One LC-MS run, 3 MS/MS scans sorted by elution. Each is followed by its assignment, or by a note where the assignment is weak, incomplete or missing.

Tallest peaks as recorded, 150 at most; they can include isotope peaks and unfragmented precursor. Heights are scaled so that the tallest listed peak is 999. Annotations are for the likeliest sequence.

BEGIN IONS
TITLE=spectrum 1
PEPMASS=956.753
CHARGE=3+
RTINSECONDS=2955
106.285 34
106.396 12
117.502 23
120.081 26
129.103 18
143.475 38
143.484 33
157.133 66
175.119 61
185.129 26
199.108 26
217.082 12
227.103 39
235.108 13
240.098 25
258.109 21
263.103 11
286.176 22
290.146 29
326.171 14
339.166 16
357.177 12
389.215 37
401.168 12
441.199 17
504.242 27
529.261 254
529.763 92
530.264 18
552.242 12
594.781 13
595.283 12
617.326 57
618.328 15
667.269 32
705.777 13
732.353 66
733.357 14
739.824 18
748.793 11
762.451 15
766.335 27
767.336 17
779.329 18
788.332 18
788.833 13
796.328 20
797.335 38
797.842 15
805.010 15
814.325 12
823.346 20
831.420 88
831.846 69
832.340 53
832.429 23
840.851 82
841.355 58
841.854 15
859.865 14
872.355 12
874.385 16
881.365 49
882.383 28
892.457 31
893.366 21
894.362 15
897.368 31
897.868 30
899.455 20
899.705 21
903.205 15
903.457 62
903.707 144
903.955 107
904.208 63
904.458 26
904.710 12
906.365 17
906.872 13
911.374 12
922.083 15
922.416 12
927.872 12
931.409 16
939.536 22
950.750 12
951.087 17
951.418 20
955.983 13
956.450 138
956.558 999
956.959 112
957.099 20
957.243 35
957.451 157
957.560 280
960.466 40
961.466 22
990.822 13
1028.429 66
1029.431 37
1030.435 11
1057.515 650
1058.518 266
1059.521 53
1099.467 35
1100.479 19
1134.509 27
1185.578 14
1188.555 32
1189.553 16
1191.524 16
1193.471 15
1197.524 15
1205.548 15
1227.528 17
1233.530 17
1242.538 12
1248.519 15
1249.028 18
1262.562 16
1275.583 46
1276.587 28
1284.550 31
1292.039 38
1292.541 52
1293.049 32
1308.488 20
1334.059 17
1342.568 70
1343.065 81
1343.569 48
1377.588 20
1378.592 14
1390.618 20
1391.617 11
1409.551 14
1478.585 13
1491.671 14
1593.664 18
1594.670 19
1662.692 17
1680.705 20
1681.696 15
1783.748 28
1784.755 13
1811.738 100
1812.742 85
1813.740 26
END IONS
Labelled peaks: 175.12: y1, 290.15: y2, 389.22: y3, 504.24: y4, 617.33: y5, 732.35: y6, 831.42: y7, 960.47: y8, 1057.52: y9, 529.26: y9^2, 1188.56: y10, 594.78: y10^2, 1275.58: y11, 1390.62: y12, 1491.67: y13, 1248.52: y21^2, 1292.04: y22^2, 1342.57: y23^2, 185.13: b2, 286.18: b3, 931.41: b8, 1191.52: b10, 1262.56: b11, 1377.59: b12, 739.82: b13^2, 1593.66: b14, 797.34: b14^2, 1680.71: b15, 840.85: b15^2, 1811.74: b16, 906.37: b16^2, 1334.06: y23-NH3^2, 788.33: b14-H2O^2, 1662.69: b15-H2O, 831.85: b15-H2O^2, 897.37: b16-H2O^2, 157.13: a2, 1783.75: a16, 950.75: prec-H2O^3, 199.11: PE-CO internal, 217.08: DT internal, 227.10: PE internal, 235.11: YA internal, 326.17: PEV internal, 441.20: PEVD internal, 529.76: y9^2 13C, 530.26: y9^2 13C2, 595.28: y10^2 13C, 618.33: y5 13C, 733.36: y6 13C, 788.83: b14-H2O^2 13C, 797.84: b14^2 13C, 832.34: b15-H2O^2 13C, 832.43: y7 13C, 841.36: b15^2 13C, 841.85: b15^2 13C2, 897.87: b16-H2O^2 13C, 906.87: b16^2 13C, 951.09: prec-H2O^3 13C, 951.42: prec-H2O^3 13C2, 961.47: y8 13C, 1058.52: y9 13C, 1059.52: y9 13C2, 1189.55: y10 13C, 1249.03: y21^2 13C, 1276.59: y11 13C, 1292.54: y22^2 13C, 1293.05: y22^2 13C2, 1343.07: y23^2 13C, 1343.57: y23^2 13C2, 1378.59: b12 13C, 1391.62: y12 13C, 1594.67: b14 13C, 1681.70: b15 13C, 1784.76: a16 13C, 1812.74: b16 13C, 1813.74: b16 13C2
Call: ALTSD[+57.0215]DDRPYADTDSMPEVDLDVDR, very low, 20% or ALTSDD[+57.0215]DRPYADTDSMPEVDLDVDR, very low, 20% or ALTSDDD[+57.0215]RPYADTDSMPEVDLDVDR, very low, 20% or ALTSDDDRPYAD[+57.0215]TDSMPEVDLDVDR, very low, 10%
The fragments leave the site open.

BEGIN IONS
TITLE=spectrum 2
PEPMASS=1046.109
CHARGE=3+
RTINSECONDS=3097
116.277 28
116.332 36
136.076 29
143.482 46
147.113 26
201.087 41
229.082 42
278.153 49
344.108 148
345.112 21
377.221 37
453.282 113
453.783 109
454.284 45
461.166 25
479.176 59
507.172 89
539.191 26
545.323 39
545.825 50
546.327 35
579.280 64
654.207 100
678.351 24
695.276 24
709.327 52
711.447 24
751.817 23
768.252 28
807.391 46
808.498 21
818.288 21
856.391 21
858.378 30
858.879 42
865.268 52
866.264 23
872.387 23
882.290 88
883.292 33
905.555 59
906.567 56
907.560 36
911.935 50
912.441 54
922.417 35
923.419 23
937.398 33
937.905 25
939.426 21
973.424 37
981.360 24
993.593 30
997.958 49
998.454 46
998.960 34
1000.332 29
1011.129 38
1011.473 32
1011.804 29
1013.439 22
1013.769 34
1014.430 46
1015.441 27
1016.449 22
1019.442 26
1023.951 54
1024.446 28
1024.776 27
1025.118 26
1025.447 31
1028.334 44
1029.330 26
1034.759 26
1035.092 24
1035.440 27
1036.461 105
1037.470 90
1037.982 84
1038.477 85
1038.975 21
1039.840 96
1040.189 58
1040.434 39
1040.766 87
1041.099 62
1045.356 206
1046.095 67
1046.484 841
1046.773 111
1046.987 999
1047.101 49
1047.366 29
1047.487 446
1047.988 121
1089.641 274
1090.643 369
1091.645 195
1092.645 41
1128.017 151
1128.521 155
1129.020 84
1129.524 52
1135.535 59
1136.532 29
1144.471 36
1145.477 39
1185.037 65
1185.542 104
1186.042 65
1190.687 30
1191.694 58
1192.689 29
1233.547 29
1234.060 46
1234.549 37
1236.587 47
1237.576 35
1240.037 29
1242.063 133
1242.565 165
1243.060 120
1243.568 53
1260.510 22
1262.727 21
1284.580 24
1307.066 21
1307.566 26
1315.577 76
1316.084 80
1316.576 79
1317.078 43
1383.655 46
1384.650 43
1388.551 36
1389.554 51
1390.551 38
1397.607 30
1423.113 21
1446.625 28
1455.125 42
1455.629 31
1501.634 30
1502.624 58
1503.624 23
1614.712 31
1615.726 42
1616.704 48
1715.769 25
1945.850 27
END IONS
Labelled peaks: 147.11: y1, 278.15: y2, 377.22: y3, 579.28: y5, 678.35: y6, 807.39: y7, 922.42: y8, 1036.46: y9, 1135.54: y10, 1236.59: y11, 1383.66: y12, 911.94: y16^2, 997.96: y18^2, 1128.02: y20^2, 1185.04: y21^2, 1242.06: y22^2, 1315.58: y23^2, 229.08: b2, 344.11: b3, 507.17: b4, 654.21: b5, 768.25: b6, 882.29: b7, 1019.44: y9-NH3, 1233.55: y22-NH3^2, 1307.07: y23-NH3^2, 865.27: b7-NH3, 981.36: b8-CH4SO, 1028.33: b8-NH3, 201.09: a2, 479.18: a4, 1024.78: prec-CH4SO^3, 1040.43: prec-NH3^3, 539.19: YM[+15.9949]NN internal, 136.08: immonium Y, 345.11: b3 13C, 866.26: b7-NH3 13C, 883.29: b7 13C, 912.44: y16^2 13C, 923.42: y8 13C, 998.45: y18^2 13C, 998.96: y18^2 13C2, 1025.12: prec-CH4SO^3 13C, 1025.45: prec-CH4SO^3 13C2, 1029.33: b8-NH3 13C, 1037.47: y9 13C, 1038.48: y9 13C2, 1040.77: prec-NH3^3 13C, 1041.10: prec-NH3^3 13C2, 1128.52: y20^2 13C, 1129.02: y20^2 13C2, 1129.52: y20^2 13C3, 1136.53: y10 13C, 1185.54: y21^2 13C, 1186.04: y21^2 13C2, 1242.57: y22^2 13C, 1243.06: y22^2 13C2, 1243.57: y22^2 13C3, 1307.57: y23-NH3^2 13C, 1316.08: y23^2 13C, 1316.58: y23^2 13C2, 1317.08: y23^2 13C3, 1384.65: y12 13C
Call: [+26.0157]-SDDYM[+15.9949]NNYPGDRPADFTVNDEVSDVMK, high, 90%

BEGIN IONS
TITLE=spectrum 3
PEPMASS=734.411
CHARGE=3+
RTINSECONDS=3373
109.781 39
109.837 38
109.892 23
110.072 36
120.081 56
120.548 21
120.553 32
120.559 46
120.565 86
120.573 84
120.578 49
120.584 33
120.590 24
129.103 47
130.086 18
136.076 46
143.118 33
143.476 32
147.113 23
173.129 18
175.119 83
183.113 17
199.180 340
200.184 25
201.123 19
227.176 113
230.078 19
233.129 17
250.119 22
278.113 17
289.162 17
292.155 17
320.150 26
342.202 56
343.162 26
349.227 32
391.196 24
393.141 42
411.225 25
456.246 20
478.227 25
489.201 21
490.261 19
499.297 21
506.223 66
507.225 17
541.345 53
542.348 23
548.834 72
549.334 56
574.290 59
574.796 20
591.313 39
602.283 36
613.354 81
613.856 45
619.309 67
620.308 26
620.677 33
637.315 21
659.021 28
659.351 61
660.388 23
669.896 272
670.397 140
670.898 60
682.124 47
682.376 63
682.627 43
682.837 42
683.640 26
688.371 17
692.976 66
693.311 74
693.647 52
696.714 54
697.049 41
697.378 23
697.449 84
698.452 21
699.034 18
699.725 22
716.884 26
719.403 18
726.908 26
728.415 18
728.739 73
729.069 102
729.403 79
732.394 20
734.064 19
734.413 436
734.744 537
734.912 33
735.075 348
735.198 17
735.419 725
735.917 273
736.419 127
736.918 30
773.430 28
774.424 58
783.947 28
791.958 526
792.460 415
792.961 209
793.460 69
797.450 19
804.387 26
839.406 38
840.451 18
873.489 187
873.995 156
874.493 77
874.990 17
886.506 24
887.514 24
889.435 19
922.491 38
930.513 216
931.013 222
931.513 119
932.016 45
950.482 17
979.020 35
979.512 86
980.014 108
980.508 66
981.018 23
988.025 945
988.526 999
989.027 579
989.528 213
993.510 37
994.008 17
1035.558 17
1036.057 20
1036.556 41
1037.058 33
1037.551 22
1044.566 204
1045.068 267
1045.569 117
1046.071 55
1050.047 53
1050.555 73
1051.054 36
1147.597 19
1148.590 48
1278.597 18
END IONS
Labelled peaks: 175.12: y1, 541.35: y5, 697.45: y6, 349.23: y6^2, 499.30: y8^2, 548.83: y9^2, 613.35: y10^2, 669.90: y11^2, 791.96: y13^2, 873.49: y14^2, 930.51: y15^2, 620.68: y15^3, 988.03: y16^2, 659.02: y16^3, 1044.57: y17^2, 696.71: y17^3, 227.18: b2, 342.20: b3, 456.25: b4, 619.31: b5, 732.39: b6, 726.91: y12-NH3^2, 979.02: y16-H2O^2, 979.51: y16-NH3^2, 1035.56: y17-H2O^2, 602.28: b5-NH3, 199.18: a2, 591.31: a5, 728.74: prec-NH3^3, 734.41: prec^3, 230.08: DN internal, 250.12: NY-CO internal, 278.11: NY internal, 343.16: LDN internal, 391.20: NYL internal, 393.14: DNY internal, 506.22: LDNY internal, 136.08: immonium Y, 200.18: a2 13C, 507.23: LDNY internal 13C, 542.35: y5 13C, 549.33: y9^2 13C, 613.86: y10^2 13C, 620.31: b5 13C, 659.35: y16^3 13C, 670.40: y11^2 13C, 670.90: y11^2 13C2, 697.05: y17^3 13C, 697.38: y17^3 13C2, 698.45: y6 13C, 729.07: prec-NH3^3 13C, 729.40: prec-NH3^3 13C2, 734.74: prec^3 13C, 735.08: prec^3 13C2, 792.46: y13^2 13C, 792.96: y13^2 13C2, 793.46: y13^2 13C3, 874.00: y14^2 13C, 874.49: y14^2 13C2, 874.99: y14^2 13C3, 931.01: y15^2 13C, 931.51: y15^2 13C2, 932.02: y15^2 13C3, 980.01: y16-NH3^2 13C, 980.51: y16-NH3^2 13C2, 981.02: y16-NH3^2 13C3, 988.53: y16^2 13C, 989.03: y16^2 13C2, 989.53: y16^2 13C3, 1036.06: y17-H2O^2 13C, 1036.56: y17-H2O^2 13C2, 1037.06: y17-H2O^2 13C3, 1045.07: y17^2 13C, 1045.57: y17^2 13C2, 1046.07: y17^2 13C3
Call: ILDNYLMLEVK[+57.0215]DRPVIGR, low, 50% or ILDNYLMLEVKD[+57.0215]RPVIGR, very low, 20%
The fragments leave the site open.

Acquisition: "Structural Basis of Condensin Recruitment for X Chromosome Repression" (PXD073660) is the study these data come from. The origin of the sample is Caenorhabditis elegans. Sample details: treatment: BS3 cross-linking; dose: 0.5 mM BS3; extract: in-gel trypsin digest of cross-linked bands. The peptides come from proteins digested with trypsin. MS/MS acquired on Orbitrap Ascend.